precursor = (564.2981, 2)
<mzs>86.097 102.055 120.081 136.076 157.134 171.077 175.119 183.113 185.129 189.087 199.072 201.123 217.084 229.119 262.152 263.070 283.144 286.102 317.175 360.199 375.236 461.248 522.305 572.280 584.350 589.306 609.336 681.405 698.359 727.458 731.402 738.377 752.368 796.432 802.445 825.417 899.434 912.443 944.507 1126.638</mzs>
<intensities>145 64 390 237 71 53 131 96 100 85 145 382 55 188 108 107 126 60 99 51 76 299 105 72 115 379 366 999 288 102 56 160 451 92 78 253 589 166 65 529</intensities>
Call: LAM(ox)DPPVVNR (almost certain, 99%)
Modifications: oxidation on M3; Calculated mass: 1126.5805 Da; Explained intensity: 21%; Bond coverage: 5 of 9; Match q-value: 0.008; Protein match: Trophinin (TRO, Q12816); Residues the ladder does not order: L1-A2, P6-N9
Peak identities: immonium L/I = 86.10, a2+ = 157.13, y1+ = 175.12, b2+ = 185.13, y5+ = 584.35, y6+ = 681.41, y7+ = 796.43
Further peaks fit a co-eluting peptide: ESSSESFISR/2 at m/z 564.76, with b2+ = 217.08, y2+ = 262.15, y3+ = 375.24, y4+ = 522.31, y5+ = 609.34, y6+ = 738.38, y7+ = 825.42, y8+ = 912.44

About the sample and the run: Species: Homo sapiens. The sample: extract: MHC class I immunoprecipitated peptides. The experiment did not involve protease digestion of the sample. Data acquired on orbitrap.